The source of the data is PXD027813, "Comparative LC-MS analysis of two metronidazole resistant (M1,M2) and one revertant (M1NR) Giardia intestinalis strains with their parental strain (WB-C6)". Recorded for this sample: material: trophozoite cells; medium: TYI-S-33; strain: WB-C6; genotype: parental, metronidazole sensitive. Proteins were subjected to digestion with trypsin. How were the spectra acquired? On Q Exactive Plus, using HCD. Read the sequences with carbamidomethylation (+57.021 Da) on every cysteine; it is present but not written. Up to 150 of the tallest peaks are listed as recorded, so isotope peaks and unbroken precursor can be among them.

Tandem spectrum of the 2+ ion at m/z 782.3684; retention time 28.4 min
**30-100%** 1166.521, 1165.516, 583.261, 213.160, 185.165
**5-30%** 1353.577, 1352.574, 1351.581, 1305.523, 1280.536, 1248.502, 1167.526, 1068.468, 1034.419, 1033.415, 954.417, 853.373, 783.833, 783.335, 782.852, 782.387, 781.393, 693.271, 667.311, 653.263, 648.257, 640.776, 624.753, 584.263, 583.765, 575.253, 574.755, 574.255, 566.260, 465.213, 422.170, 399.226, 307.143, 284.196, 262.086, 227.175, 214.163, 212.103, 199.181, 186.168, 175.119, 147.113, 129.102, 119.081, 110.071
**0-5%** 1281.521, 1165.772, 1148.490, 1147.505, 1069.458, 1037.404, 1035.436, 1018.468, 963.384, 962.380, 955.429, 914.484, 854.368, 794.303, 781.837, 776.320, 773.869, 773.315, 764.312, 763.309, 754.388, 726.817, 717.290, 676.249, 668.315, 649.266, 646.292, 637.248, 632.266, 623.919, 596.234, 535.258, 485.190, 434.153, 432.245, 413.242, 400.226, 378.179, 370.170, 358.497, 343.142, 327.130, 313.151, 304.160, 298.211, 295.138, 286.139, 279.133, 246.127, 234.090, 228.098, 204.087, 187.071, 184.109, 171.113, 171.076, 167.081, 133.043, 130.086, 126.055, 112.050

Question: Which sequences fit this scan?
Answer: IVADPNTGETTSACK (prob. 0.99)

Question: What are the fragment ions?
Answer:
147.113	y1
307.143	y2
378.179	y3
465.213	y4
566.260	y5
667.311	y6
853.373	y8
954.417	y9
1068.468	y10
1165.516	y11
583.261	y11^2
1280.536	y12
640.776	y12^2
1351.581	y13
213.160	b2
284.196	b3
399.226	b4
129.102	y1-H2O
130.086	y1-NH3
1147.505	y11-H2O
1148.490	y11-NH3
574.255	y11-H2O^2
632.266	y12-NH3^2
185.165	a2
171.113	internal VA
184.109	internal PN-CO
187.071	internal AD
212.103	internal PN
286.139	internal VAD
295.138	internal PNT-H2O
313.151	internal PNT
327.130	internal DPN
370.170	internal PNTG
133.043	Imm-C(cam)
186.168	a2 M+1
214.163	b2 M+1
400.226	b4 M+1
574.755	y11-H2O^2 M+1
575.253	y11-H2O^2 M+2
583.765	y11^2 M+1
584.263	y11^2 M+2
668.315	y6 M+1
1166.521	y11 M+1
1167.526	y11 M+2
1352.574	y13 M+1
1353.577	y13 M+2

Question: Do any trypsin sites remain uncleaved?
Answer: Zero.

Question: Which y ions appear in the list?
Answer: y1, y2, y3, y4, y5, y6, y8, y9, y10, y11, y12 and y13.

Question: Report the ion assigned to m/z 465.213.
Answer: The peak at m/z 465.213 is the ion y4, which here means the last 4 residues (SACK), charge 1+.

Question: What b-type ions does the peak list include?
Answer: b2, b3 and b4.